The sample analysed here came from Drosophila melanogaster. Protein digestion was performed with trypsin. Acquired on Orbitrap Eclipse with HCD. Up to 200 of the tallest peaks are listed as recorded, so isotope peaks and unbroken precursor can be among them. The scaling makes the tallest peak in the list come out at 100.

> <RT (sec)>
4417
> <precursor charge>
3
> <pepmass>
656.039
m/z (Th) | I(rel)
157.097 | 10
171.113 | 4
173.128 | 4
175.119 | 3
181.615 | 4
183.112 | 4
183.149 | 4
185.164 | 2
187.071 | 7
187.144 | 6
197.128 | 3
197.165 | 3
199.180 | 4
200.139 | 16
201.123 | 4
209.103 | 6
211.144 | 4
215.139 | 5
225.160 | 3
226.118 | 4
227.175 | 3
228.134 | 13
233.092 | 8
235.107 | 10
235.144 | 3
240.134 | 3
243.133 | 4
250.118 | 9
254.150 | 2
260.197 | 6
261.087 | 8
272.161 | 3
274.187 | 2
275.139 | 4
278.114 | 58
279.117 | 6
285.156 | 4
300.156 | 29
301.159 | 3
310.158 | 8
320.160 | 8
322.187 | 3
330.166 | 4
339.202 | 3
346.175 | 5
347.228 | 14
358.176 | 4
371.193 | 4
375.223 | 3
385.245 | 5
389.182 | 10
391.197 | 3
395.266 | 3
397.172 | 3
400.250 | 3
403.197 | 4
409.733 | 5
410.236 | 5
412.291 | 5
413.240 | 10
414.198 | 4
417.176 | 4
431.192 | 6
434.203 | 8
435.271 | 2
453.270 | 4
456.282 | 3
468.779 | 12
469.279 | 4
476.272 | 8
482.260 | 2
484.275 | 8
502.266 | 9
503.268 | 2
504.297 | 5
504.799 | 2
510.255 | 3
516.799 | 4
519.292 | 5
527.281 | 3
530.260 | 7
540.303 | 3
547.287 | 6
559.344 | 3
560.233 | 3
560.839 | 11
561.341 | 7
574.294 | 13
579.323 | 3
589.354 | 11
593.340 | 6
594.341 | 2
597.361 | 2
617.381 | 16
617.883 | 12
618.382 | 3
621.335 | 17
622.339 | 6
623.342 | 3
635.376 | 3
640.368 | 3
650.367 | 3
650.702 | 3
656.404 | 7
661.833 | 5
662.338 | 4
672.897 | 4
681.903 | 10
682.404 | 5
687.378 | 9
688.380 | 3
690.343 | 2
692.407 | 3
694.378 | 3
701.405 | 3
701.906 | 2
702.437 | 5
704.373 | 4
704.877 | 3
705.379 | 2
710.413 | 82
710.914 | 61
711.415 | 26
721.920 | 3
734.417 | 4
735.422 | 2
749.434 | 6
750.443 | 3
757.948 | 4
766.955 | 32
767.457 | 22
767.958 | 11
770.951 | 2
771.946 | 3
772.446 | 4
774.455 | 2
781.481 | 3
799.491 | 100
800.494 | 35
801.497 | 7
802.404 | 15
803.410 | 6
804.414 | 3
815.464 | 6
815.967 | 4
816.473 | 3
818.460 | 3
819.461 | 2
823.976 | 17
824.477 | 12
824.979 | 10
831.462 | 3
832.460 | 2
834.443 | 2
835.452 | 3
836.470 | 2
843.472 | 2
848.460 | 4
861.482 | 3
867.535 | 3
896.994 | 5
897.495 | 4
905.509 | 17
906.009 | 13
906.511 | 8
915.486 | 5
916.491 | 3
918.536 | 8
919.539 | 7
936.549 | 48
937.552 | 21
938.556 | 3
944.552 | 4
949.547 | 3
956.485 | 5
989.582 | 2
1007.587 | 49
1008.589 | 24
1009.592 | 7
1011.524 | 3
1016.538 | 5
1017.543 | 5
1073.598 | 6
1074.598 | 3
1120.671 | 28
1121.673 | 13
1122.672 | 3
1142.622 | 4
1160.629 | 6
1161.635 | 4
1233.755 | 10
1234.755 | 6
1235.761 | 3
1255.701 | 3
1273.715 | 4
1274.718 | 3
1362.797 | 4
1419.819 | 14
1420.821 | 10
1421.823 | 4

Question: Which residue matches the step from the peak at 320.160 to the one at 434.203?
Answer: The match is asparagine (N): gap 114.043, residue mass 114.043.

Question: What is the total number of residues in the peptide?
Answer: 18 residues long.

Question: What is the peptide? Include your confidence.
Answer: GVYNIGELLAHPILESLK [very high]

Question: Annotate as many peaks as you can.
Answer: 157.097 b2, 171.113 internal IG, 173.128 internal SL-CO, 183.112 internal SL-H2O, 183.149 internal PI-CO, 187.071 internal GE, 199.180 internal LL-CO, 200.139 internal NI-CO, 201.123 internal SL, 209.103 internal AH, 211.144 internal PI, 215.139 internal EL-CO, 227.175 internal LL, 228.134 internal NI, 243.133 internal EL, 250.118 internal YN-CO, 260.197 y2, 278.114 internal YN, 279.117 internal YN iso1, 285.156 internal NIG, 300.156 internal IGE, 301.159 internal IGE iso1, 320.160 b3, 322.187 internal LAH, 330.166 internal LES, 347.228 y3, 391.197 internal YNI, 400.250 y7^2, 413.240 internal IGEL, 414.198 internal NIGE, 417.176 b4-NH3, 434.203 b4, 435.271 internal LLAH, 453.270 internal PILE, 468.779 y8^2, 469.279 y8^2 iso1, 476.272 y4, 504.297 y9^2, 504.799 y9^2 iso1, 519.292 a5, 530.260 b5-NH3, 540.303 internal PILES, 547.287 b5, 560.839 y10^2, 561.341 y10^2 iso1, 589.354 y5, 617.381 y11^2, 617.883 y11^2 iso1, 618.382 y11^2 iso2, 650.367 parent-NH3^3, 650.702 parent-NH3^3 iso1, 672.897 y12-H2O^2, 681.903 y12^2, 682.404 y12^2 iso1, 701.405 y13-H2O^2, 701.906 y13-H2O^2 iso1, 702.437 y6, 710.413 y13^2, 710.914 y13^2 iso1, 711.415 y13^2 iso2, 757.948 y14-H2O^2, 766.955 y14^2, 767.457 y14^2 iso1, 767.958 y14^2 iso2, 781.481 y7-H2O, 799.491 y7, 800.494 y7 iso1, 801.497 y7 iso2, 815.464 y15-NH3^2, 815.967 y15-NH3^2 iso1, 816.473 y15-NH3^2 iso2, 823.976 y15^2, 824.477 y15^2 iso1, 824.979 y15^2 iso2, 896.994 y16-NH3^2, 897.495 y16-NH3^2 iso1, 905.509 y16^2, 906.009 y16^2 iso1, 906.511 y16^2 iso2, 918.536 y8-H2O, 919.539 y8-H2O iso1, 936.549 y8, 937.552 y8 iso1, 938.556 y8 iso2, 989.582 y9-H2O, 1007.587 y9, 1008.589 y9 iso1, 1009.592 y9 iso2, 1120.671 y10, 1121.673 y10 iso1, 1122.672 y10 iso2, 1233.755 y11, 1234.755 y11 iso1, 1235.761 y11 iso2, 1362.797 y12, 1419.819 y13, 1420.821 y13 iso1, 1421.823 y13 iso2